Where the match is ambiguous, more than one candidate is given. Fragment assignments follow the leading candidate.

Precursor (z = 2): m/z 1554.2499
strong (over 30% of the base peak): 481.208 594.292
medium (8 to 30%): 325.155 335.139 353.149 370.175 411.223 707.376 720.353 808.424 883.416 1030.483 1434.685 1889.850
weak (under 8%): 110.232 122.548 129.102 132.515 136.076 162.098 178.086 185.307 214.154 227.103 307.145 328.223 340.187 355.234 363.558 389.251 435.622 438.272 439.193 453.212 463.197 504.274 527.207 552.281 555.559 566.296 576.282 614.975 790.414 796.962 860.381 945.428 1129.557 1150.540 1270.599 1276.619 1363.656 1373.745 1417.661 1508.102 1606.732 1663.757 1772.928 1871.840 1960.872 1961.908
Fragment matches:
y3 +NKK 389.251
y4 +D 504.274
y6 +SE 720.353
y7 +Y 883.416
y8 +F 1030.483
y9 +V 1129.557
y10 +F 1276.619
y11 +S 1363.656
y12 +A 1434.685
y14 +GD 1606.732
y15 +G 1663.757
y17 +PE 1889.850
y17^2 945.428
y21^2 1150.540
b2 +[+42.0106]-YF 353.149
b3 +Q 481.208
b4 +L 594.292
b5 +L 707.376
b6 +T 808.424
y1-18 129.102
y12-17 1417.661
y17-18 1871.840
b2-18 335.139
b3-18 463.197
b4-18 576.282
b6-18 790.414
b18-17 1961.908
a1 178.086
a2 325.155
a3 453.212
a4 566.296
int PE 227.103
int LLT 328.223
int PEL 340.187
int QLL 355.234
int PELA 411.223
int PEGGDA 527.207
Imm-Y 136.076
Potential peptides:
  [+42.0106]-YFQLLTPELAPEGGDASFVFYSEDNKK (confidence 90%)
PTMs: acetylation on the N-terminus
Formula: C144H207N31O46
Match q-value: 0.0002
Measured neutral mass: 3106.485 Da
Order taken from the database: Y1-F2, P7-A10, P11-E12, G14-D15, S22-E23, N25-K27

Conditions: The sample was sourced from Prevotella intermedia ATCC 25611 = DSM 20706. Experimental condition: strain: ATCC 25611. The digesting enzyme was trypsin. Source instrument: Orbitrap Fusion Lumos.